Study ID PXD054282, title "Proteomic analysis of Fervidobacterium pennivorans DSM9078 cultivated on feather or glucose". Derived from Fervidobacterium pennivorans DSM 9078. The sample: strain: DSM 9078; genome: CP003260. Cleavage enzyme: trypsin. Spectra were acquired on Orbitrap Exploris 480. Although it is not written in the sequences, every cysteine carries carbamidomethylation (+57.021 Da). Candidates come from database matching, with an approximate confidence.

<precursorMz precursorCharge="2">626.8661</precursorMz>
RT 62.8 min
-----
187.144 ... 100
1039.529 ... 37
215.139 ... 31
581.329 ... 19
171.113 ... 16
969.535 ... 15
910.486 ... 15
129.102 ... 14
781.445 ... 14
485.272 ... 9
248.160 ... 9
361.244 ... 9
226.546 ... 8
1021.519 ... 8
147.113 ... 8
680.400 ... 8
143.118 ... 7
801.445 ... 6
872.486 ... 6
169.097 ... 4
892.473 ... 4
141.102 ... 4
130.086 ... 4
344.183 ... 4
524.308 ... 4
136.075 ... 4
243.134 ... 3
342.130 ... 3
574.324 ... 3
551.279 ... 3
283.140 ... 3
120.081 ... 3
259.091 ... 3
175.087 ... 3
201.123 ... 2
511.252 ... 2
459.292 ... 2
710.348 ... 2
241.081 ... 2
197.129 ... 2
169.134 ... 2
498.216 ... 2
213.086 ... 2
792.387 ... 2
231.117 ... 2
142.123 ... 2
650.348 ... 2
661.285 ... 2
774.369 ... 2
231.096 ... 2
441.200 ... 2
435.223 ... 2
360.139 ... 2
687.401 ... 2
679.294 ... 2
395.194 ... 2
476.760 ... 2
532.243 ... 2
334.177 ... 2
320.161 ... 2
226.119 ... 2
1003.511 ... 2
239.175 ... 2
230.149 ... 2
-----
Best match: VALPANIDAQLK
Estimated confidence: 0.99
Mods: none
Molecular formula: C56H97N15O17
Monoisotopic mass: 1251.7187 Da
Bond coverage: 8 of 11
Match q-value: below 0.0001
Source protein: S-layer protein (Ferpe_1133, H9UCJ1)
Residues: 99-110
Taxon: Fervidobacterium pennivorans
Measured neutral mass: 1251.718 Da
Stretches of unproven order: V1-A2, A9-L11
Annotation:
-----
187.144 ... 100 = none
1039.529 ... 37 = none
215.139 ... 31 = none
581.329 ... 19 = none
171.113 ... 16 = b2
969.535 ... 15 = y9
910.486 ... 15 = none
129.102 ... 14 = y1-H2O
781.445 ... 14 = none
485.272 ... 9 = y9^2
248.160 ... 9 = none
361.244 ... 9 = none
226.546 ... 8 = none
1021.519 ... 8 = none
147.113 ... 8 = y1
680.400 ... 8 = none
143.118 ... 7 = a2
801.445 ... 6 = y7
872.486 ... 6 = y8
169.097 ... 4 = none
892.473 ... 4 = none
141.102 ... 4 = none
130.086 ... 4 = y1-NH3
344.183 ... 4 = none
524.308 ... 4 = none
136.075 ... 4 = none
243.134 ... 3 = none
342.130 ... 3 = none
574.324 ... 3 = y5
551.279 ... 3 = none
283.140 ... 3 = none
120.081 ... 3 = none
259.091 ... 3 = none
175.087 ... 3 = none
201.123 ... 2 = none
511.252 ... 2 = none
459.292 ... 2 = y4
710.348 ... 2 = none
241.081 ... 2 = none
197.129 ... 2 = none
169.134 ... 2 = none
498.216 ... 2 = none
213.086 ... 2 = none
792.387 ... 2 = none
231.117 ... 2 = none
142.123 ... 2 = none
650.348 ... 2 = none
661.285 ... 2 = none
774.369 ... 2 = none
231.096 ... 2 = none
441.200 ... 2 = none
435.223 ... 2 = none
360.139 ... 2 = none
687.401 ... 2 = y6
679.294 ... 2 = none
395.194 ... 2 = none
476.760 ... 2 = y9-NH3^2
532.243 ... 2 = none
334.177 ... 2 = none
320.161 ... 2 = none
226.119 ... 2 = none
1003.511 ... 2 = none
239.175 ... 2 = none
230.149 ... 2 = none
-----